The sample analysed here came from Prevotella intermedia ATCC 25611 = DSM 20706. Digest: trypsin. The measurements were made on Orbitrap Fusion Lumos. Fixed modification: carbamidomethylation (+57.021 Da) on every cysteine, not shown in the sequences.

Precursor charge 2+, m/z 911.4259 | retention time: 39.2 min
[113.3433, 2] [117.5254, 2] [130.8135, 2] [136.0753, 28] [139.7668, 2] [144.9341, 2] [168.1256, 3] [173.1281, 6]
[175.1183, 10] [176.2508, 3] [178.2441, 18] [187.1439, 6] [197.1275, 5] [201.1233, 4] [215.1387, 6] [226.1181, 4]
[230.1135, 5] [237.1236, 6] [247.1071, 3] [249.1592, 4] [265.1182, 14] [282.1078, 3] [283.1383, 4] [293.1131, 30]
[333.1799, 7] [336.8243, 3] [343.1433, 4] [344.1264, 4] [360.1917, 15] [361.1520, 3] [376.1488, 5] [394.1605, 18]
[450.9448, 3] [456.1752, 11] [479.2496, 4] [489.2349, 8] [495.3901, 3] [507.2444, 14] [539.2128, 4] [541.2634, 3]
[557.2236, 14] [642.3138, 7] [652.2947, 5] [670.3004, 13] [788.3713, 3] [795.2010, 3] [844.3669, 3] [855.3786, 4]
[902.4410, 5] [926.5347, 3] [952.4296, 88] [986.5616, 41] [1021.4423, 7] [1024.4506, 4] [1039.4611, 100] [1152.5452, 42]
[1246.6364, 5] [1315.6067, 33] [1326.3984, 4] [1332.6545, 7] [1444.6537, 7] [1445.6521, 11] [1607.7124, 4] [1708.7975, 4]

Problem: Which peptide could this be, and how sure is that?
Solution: ITYEYISPGQSYNMR, probability 99%

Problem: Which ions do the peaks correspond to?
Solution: 1039.4611 = y9, 952.4296 = y8, 1152.5452 = b10, 1315.6067 = y11, 293.1131 = YE internal, 136.0753 = immonium Y, 394.1605 = TYE internal, 360.1917 = b3-H2O, 265.1182 = TY internal, 557.2236 = TYEY internal, 507.2444 = b4, 670.3004 = b5, 456.1752 = YEY internal, 1445.6521 = y12 13C, 175.1183 = y1, 489.2349 = b4-H2O, 642.3138 = a5, 1444.6537 = y12, 1021.4423 = y9-H2O, 187.1439 = a2, 215.1387 = b2, 173.1281 = IS-CO internal, 237.1236 = TY-CO internal, 197.1275 = b2-H2O, 376.1488 = TYE-H2O internal, 652.2947 = b5-H2O, 855.3786 = y7, 479.2496 = a4, 201.1233 = IS internal, 1607.7124 = y13, 283.1383 = PGQ internal, 247.1071 = TY-H2O internal